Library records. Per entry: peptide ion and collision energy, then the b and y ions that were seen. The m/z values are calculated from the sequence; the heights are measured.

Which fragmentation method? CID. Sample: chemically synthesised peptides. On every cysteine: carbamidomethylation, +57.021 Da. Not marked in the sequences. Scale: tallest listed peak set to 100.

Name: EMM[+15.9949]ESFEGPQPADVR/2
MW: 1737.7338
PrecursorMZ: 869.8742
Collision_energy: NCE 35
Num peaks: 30
261.090 3 b2
274.187 9 y2
389.214 7 y3
408.126 4 b3
420.222 1 y8 2+
460.251 12 y4
537.168 4 b4
557.304 75 y5
558.278 8 y10 2+
624.200 5 b5
666.315 2 y12 2+
685.363 3 y6
739.833 28 y13 2+
771.269 10 b6
782.416 37 y7
805.353 12 y14 2+
839.437 100 y8
900.311 25 b7
957.333 15 b8
968.480 36 y9
1054.386 3 b9
1115.548 18 y10
1182.444 29 b10
1202.580 12 y11
1279.497 4 b11
1331.623 8 y12
1350.534 13 b12
1465.561 11 b13
1478.658 7 y13
1564.629 7 b14

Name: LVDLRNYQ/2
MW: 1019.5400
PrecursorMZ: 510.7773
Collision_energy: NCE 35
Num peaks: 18
147.076 3 y1
213.160 24 b2
310.140 4 y2
328.187 9 b3
347.188 1 y5 2+
356.211 1 b6 2+
404.701 3 y6 2+
424.183 6 y3
437.743 3 b7 2+
441.271 3 b4
454.235 3 y7 2+
580.284 11 y4
597.372 4 b5
693.368 11 y5
711.415 5 b6
808.395 100 y6
874.478 27 b7
907.463 3 y7

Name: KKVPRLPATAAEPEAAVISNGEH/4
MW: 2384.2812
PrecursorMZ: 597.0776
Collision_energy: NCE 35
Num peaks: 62
203.811 1 b5 3+
227.163 1 b4 2+
241.506 1 b6 3+
257.197 1 b2
272.112 1 y5 2+
273.857 1 b7 3+
285.119 1 y2
305.213 1 b5 2+
328.654 3 y6 2+
342.141 2 y3
354.898 1 b10 3+
356.266 1 b3
378.188 3 y7 2+
378.577 3 b11 3+
410.282 1 b7 2+
413.706 2 y8 2+
421.591 1 b12 3+
449.225 2 y9 2+
453.318 1 b4
453.942 1 b13 3+
456.184 10 y4
496.324 1 b9 2+
496.956 3 b14 3+
513.746 1 y10 2+
520.635 19 b15 3+
531.843 1 b10 2+
543.216 24 y5
544.314 33 b16 3+
562.273 3 y11 2+
567.361 1 b11 2+
577.337 100 b17 3+
609.419 1 b5
631.883 4 b12 2+
644.042 10 b19 3+
656.300 32 y6
662.312 1 y13 2+
677.348 1 y20 3+
680.409 1 b13 2+
682.057 4 b20 3+
701.064 2 b21 3+
710.371 1 y21 3+
744.078 1 b22 3+
744.930 6 b14 2+
753.069 1 y22 3+
755.368 7 y7
780.449 8 b15 2+
815.967 30 b16 2+
826.405 2 y8
865.502 18 b17 2+
888.942 1 y18 2+
890.593 1 b8
897.442 1 y9
922.044 1 b18 2+
965.560 1 b19 2+
966.992 1 y19 2+
991.641 1 b9
1015.519 1 y20 2+
1022.581 1 b20 2+
1026.485 1 y10
1062.678 1 b10
1123.538 1 y11
1262.758 1 b12

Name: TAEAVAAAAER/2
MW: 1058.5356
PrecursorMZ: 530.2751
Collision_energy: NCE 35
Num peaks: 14
259.140 1 y5 2+
294.659 1 y6 2+
344.193 6 y7 2+
379.711 1 y8 2+
479.751 1 y10 2+
543.277 57 b6
614.314 40 b7
685.352 26 b8
687.378 100 y7
756.389 18 b9
758.416 85 y8
885.431 7 b10
887.458 77 y9
958.495 1 y10

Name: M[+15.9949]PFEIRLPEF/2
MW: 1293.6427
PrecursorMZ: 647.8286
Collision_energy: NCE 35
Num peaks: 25
245.095 13 b2
295.129 4 y2
331.187 1 y5 2+
387.729 1 y6 2+
392.164 59 b3
392.182 59 y3
395.699 2 b6 2+
452.241 4 b7 2+
452.250 4 y7 2+
500.768 10 b8 2+
505.266 19 y4
521.206 17 b4
525.785 10 y8 2+
565.289 70 b9 2+
574.311 29 y9 2+
634.291 11 b5
661.367 39 y5
774.451 53 y6
790.392 15 b6
903.476 100 b7
903.493 100 y7
1000.528 3 b8
1050.562 41 y8
1129.571 6 b9
1147.615 10 y9

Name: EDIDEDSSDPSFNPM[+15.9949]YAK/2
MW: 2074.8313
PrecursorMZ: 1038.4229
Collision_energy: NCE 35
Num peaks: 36
358.161 1 b3
381.213 2 y3
473.188 2 b4
528.249 2 y4
593.266 1 y10 2+
602.230 3 b5
625.301 32 y5
680.298 1 y12 2+
717.257 6 b6
737.811 1 y13 2+
739.344 34 y6
802.333 1 y14 2+
804.289 4 b7
859.846 3 y15 2+
886.413 7 y7
891.321 6 b8
916.388 4 y16 2+
973.445 4 y8
973.902 4 y17 2+
1006.348 65 b9
1070.498 100 y9
1103.401 1 b10
1185.525 20 y10
1190.433 3 b11
1272.557 11 y11
1337.502 16 b12
1359.589 14 y12
1451.544 21 b13
1474.615 9 y13
1548.597 1 b14
1603.658 4 y14
1695.633 2 b15
1718.685 2 y15
1831.769 1 y16
1858.696 3 b16
1929.733 2 b17

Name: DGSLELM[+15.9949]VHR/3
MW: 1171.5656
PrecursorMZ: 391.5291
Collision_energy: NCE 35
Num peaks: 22
173.056 21 b2
175.119 9 y1
206.127 2 y3 2+
260.088 18 b3
279.644 7 y4 2+
312.178 12 y2
336.187 42 y5 2+
373.172 26 b4
400.708 80 y6 2+
411.246 10 y3
457.250 86 y7 2+
499.734 1 b9 2+
500.766 100 y8 2+
502.214 5 b5
529.277 19 y9 2+
558.282 2 y4
615.298 1 b6
671.366 1 y5
762.334 1 b7
800.408 1 y6
861.402 1 b8
913.492 1 y7

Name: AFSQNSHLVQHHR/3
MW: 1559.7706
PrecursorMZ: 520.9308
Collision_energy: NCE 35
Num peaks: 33
175.119 1 y1
219.113 8 b2
225.122 1 y3 2+
289.151 1 y4 2+
306.145 1 b3
312.178 2 y2
338.686 1 y5 2+
386.672 1 b7 2+
395.228 2 y6 2+
434.203 1 b4
443.214 13 b8 2+
449.237 7 y3
463.757 2 y7 2+
507.273 5 y8 2+
548.246 1 b5
556.778 1 b10 2+
564.294 9 y9 2+
577.295 3 y4
625.307 2 b11 2+
628.324 11 y10 2+
635.278 1 b6
671.840 100 y11 2+
676.364 1 y5
693.837 5 b12 2+
745.374 5 y12 2+
772.337 1 b7
789.448 1 y6
885.421 1 b8
926.507 1 y7
984.490 1 b9
1013.539 1 y8
1112.548 1 b10
1249.607 1 b11

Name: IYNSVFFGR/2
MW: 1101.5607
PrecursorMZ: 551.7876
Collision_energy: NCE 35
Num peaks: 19
175.119 2 y1
232.140 6 y2
277.155 22 b2
313.176 1 y5 2+
356.692 1 y6 2+
379.209 16 y3
391.198 12 b3
413.714 2 y7 2+
478.230 10 b4
495.246 8 y8 2+
526.277 100 y4
577.298 29 b5
625.346 21 y5
712.378 25 y6
724.366 6 b6
826.421 88 y7
871.435 3 b7
928.456 2 b8
989.484 6 y8

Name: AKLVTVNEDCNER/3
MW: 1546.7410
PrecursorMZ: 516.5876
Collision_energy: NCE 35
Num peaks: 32
175.119 5 y1
200.139 5 b2
209.606 1 y3 2+
289.621 6 y4 2+
304.162 5 y2
306.708 2 b6 2+
313.223 4 b3
347.135 10 y5 2+
363.729 7 b7 2+
412.292 72 b4
418.204 18 y3
428.250 18 b8 2+
468.677 65 y7 2+
485.764 34 b9 2+
513.340 1 b5
565.779 3 b10 2+
568.735 100 y9 2+
578.235 33 y4
612.408 48 b6
618.270 8 y10 2+
622.801 4 b11 2+
674.812 22 y11 2+
687.322 4 b12 2+
693.262 41 y5
726.451 10 b7
738.859 1 y12 2+
822.305 16 y6
855.493 4 b8
936.348 11 y7
970.520 1 b9
1130.551 1 b10
1136.464 1 y9

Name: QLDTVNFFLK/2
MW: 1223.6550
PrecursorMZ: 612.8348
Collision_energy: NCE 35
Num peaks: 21
242.150 8 b2
260.197 6 y2
334.692 1 y5 2+
357.177 3 b3
384.226 1 y6 2+
407.265 15 y3
434.750 3 y7 2+
458.225 2 b4
492.263 6 y8 2+
548.805 2 y9 2+
554.334 20 y4
557.293 4 b5
668.377 100 y5
671.336 1 b6
767.445 34 y6
818.404 1 b7
868.493 15 y7
965.473 2 b8
983.520 38 y8
1078.557 4 b9
1096.604 1 y9